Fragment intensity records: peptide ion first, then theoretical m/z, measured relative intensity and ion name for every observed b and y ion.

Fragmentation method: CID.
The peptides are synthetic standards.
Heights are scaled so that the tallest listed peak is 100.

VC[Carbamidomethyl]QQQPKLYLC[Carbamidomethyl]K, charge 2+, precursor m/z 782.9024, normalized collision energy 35
260.106 5 "b2"
307.143 21 "y2"
388.165 10 "b3"
420.228 18 "y3"
435.219 1 "b7++"
461.265 1 "y7++"
491.761 1 "b8++"
516.224 12 "b4"
573.292 1 "b9++"
583.291 29 "y4"
589.324 1 "y9++"
644.282 60 "b5"
653.353 15 "y10++"
696.375 16 "y5"
709.850 1 "b11++"
733.368 30 "y11++"
741.335 4 "b6"
824.470 3 "y6"
869.430 2 "b7"
921.523 100 "y7"
982.514 15 "b8"
1049.581 17 "y8"
1145.577 18 "b9"
1177.640 8 "y9"
1258.661 18 "b10"
1305.698 6 "y10"
1418.692 5 "b11"

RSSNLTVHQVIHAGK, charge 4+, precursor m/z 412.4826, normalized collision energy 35
138.082 1 "y4+++"
138.089 1 "y3++"
147.113 3 "y1"
166.090 1 "b3++"
204.134 2 "y2"
206.619 4 "y4++"
208.799 8 "y6+++"
223.111 2 "b4++"
244.140 2 "b2"
251.485 2 "y7+++"
263.161 1 "y5++"
275.171 12 "y3"
279.653 2 "b5++"
297.172 17 "y8+++"
299.163 3 "b8+++"
312.695 5 "y6++"
330.177 17 "b6++"
330.194 17 "y9+++"
331.172 12 "b3"
341.849 1 "b9+++"
363.877 14 "y10+++"
376.724 5 "y7++"
379.711 5 "b7++"
401.572 12 "y11+++"
412.230 1 "y4"
439.586 2 "y12+++"
445.215 100 "b4"
445.254 100 "y8++"
448.241 5 "b8++"
481.932 2 "b13+++"
494.788 57 "y9++"
497.607 4 "y14+++"
500.939 14 "b14+++"
512.270 9 "b9++"
525.314 7 "y5"
558.299 18 "b5"
601.854 9 "y11++"
618.346 5 "b11++"
624.383 5 "y6"
658.875 1 "y12++"
659.347 6 "b6"
686.876 1 "b12++"
722.394 1 "b13++"
745.907 1 "y14++"
750.905 1 "b14++"
752.441 5 "y7"
758.416 3 "b7"
889.500 1 "y8"
895.474 1 "b8"

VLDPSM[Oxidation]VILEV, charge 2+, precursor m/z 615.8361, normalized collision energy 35
213.160 2 "b2"
247.129 16 "y2"
328.187 23 "b3"
360.213 36 "y3"
425.239 1 "b4"
473.297 21 "y4"
512.271 4 "b5"
572.365 36 "y5"
659.307 34 "b6"
719.401 3 "y6"
758.375 37 "b7"
806.433 1 "y7"
871.459 100 "b8"
903.486 25 "y8"
984.543 70 "b9"
1018.513 6 "y9"
1113.586 39 "b10"

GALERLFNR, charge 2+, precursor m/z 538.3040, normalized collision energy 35
175.119 30 "y1"
242.150 11 "b3"
264.150 1 "b5++"
275.161 1 "y4++"
289.162 15 "y2"
353.211 100 "y5++"
371.193 7 "b4"
394.227 1 "b7++"
417.733 8 "y6++"
436.230 51 "y3"
451.248 1 "b8++"
474.275 11 "y7++"
509.793 8 "y8++"
527.294 34 "b5"
549.314 65 "y4"
640.378 21 "b6"
705.415 2 "y5"
787.446 40 "b7"
834.458 2 "y6"
901.489 86 "b8"
947.542 1 "y7"

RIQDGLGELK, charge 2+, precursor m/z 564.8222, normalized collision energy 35
260.197 34 "y2"
270.192 1 "b2"
280.176 1 "y5++"
342.195 1 "b6++"
366.200 1 "y7++"
370.706 2 "b7++"
389.239 1 "y3"
398.251 4 "b3"
435.227 2 "b8++"
446.261 7 "y4"
491.769 1 "b9++"
513.278 100 "b4"
559.345 1 "y5"
570.299 2 "b5"
616.366 82 "y6"
683.383 18 "b6"
731.393 3 "y7"
740.405 10 "b7"
859.452 1 "y8"
869.448 97 "b8"
972.536 2 "y9"
982.532 34 "b9"

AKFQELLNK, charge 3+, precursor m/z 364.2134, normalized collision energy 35
131.081 1 "y2++"
147.113 5 "y1"
174.108 1 "b3++"
187.624 4 "y3++"
200.139 17 "b2"
238.137 5 "b4++"
244.166 15 "y4++"
261.156 25 "y2"
308.687 2 "y5++"
347.208 6 "b3"
359.200 1 "b6++"
374.240 100 "y3"
415.742 4 "b7++"
446.250 33 "y7++"
475.266 9 "b4"
487.324 40 "y4"
510.298 15 "y8++"
604.309 26 "b5"
616.366 12 "y5"
717.393 4 "b6"
744.425 1 "y6"
830.477 1 "b7"
891.493 1 "y7"

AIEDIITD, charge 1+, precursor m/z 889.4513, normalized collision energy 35
314.171 2 "b3"
348.177 1 "y3"
429.198 20 "b4"
461.261 1 "y4"
542.282 79 "b5"
576.288 2 "y5"
655.366 100 "b6"
705.330 3 "y6"
756.414 66 "b7"
818.414 1 "y7"

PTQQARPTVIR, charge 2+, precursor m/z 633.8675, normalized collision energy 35
199.108 2 "b2"
288.203 8 "y2"
293.190 1 "y5++"
327.166 6 "b3"
371.240 1 "y6++"
387.271 7 "y3"
390.212 5 "b7++"
406.759 4 "y7++"
440.735 8 "b8++"
455.225 8 "b4"
470.788 7 "y8++"
488.319 5 "y4"
490.270 15 "b9++"
526.262 17 "b5"
534.817 14 "y9++"
585.341 100 "y10++"
585.372 100 "y5"
682.363 41 "b6"
741.473 2 "y6"
779.416 3 "b7"
812.510 2 "y7"
880.464 14 "b8"
940.569 2 "y8"
979.532 24 "b9"
1068.627 1 "y9"
1092.616 85 "b10"
1169.675 1 "y10"

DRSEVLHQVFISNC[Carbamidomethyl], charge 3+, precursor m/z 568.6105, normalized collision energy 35
179.048 10 "y1"
180.087 1 "b3++"
272.135 1 "b2"
293.091 7 "y2"
294.143 1 "b5++"
359.167 1 "b3"
380.123 17 "y3"
419.214 1 "b7++"
483.244 2 "b8++"
488.210 1 "b4"
493.208 5 "y4"
532.778 21 "b9++"
587.278 1 "b5"
606.312 25 "b10++"
640.276 3 "y5"
662.854 83 "b11++"
673.332 1 "y11++"
700.362 1 "b6"
706.370 60 "b12++"
716.848 1 "y12++"
739.344 1 "y6"
763.392 100 "b13++"
794.899 1 "y13++"
837.421 1 "b7"
867.403 1 "y7"
965.480 1 "b8"
1004.462 1 "y8"
1064.548 1 "b9"
1211.617 1 "b10"

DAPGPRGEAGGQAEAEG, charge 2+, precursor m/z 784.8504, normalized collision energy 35
276.119 1 "y3"
284.124 1 "b3"
341.146 1 "b4"
405.162 1 "y4"
426.204 1 "b9++"
438.198 1 "b5"
476.199 2 "y5"
483.225 1 "b11++"
547.255 1 "b12++"
566.255 1 "y12++"
582.773 3 "b13++"
594.299 2 "b6"
604.257 1 "y6"
614.781 2 "y13++"
643.292 2 "y14++"
647.295 17 "b14++"
651.321 1 "b7"
661.279 1 "y7"
682.813 27 "b15++"
691.818 100 "y15++"
718.300 3 "y8"
727.337 5 "y16++"
747.334 65 "b16++"
780.363 1 "b8"
789.337 1 "y9"
851.401 6 "b9"
908.422 2 "b10"
918.380 1 "y10"
965.444 3 "b11"
975.401 1 "y11"
1093.502 8 "b12"
1131.503 1 "y12"
1164.539 7 "b13"
1228.555 1 "y13"
1285.577 1 "y14"
1293.582 8 "b14"
1364.619 3 "b15"
1382.630 1 "y15"

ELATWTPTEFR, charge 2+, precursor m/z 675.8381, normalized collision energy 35
243.134 4 "b2"
314.171 5 "b3"
322.187 8 "y2"
325.169 1 "y5++"
375.693 1 "y6++"
415.219 7 "b4"
451.230 2 "y3"
468.732 1 "y7++"
519.256 3 "y8++"
552.278 1 "y4"
554.775 11 "y9++"
601.298 18 "b5"
611.317 1 "y10++"
649.330 80 "y5"
702.346 10 "b6"
750.378 100 "y6"
799.398 1 "b7"
900.446 1 "b8"
936.457 45 "y7"
1029.489 2 "b9"
1037.505 22 "y8"
1108.542 14 "y9"
1176.557 1 "b10"
1221.626 1 "y10"

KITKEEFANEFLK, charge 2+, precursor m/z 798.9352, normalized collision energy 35
242.186 5 "b2"
260.197 7 "y2"
343.234 9 "b3"
361.198 1 "y6++"
365.211 1 "b6++"
407.265 18 "y3"
471.329 21 "b4"
474.263 1 "b8++"
499.253 1 "y8++"
531.285 2 "b9++"
536.308 10 "y4"
595.806 3 "b10++"
600.372 14 "b5"
627.822 15 "y10++"
650.351 21 "y5"
669.340 15 "b11++"
678.346 91 "y11++"
721.388 32 "y6"
725.882 42 "b12++"
729.414 24 "b6"
734.888 100 "y12++"
868.456 51 "y7"
876.483 20 "b7"
947.520 18 "b8"
997.499 61 "y8"
1061.563 14 "b9"
1126.542 93 "y9"
1190.605 26 "b10"
1254.636 28 "y10"
1337.674 26 "b11"
1355.684 45 "y11"
1450.758 21 "b12"
1468.768 12 "y12"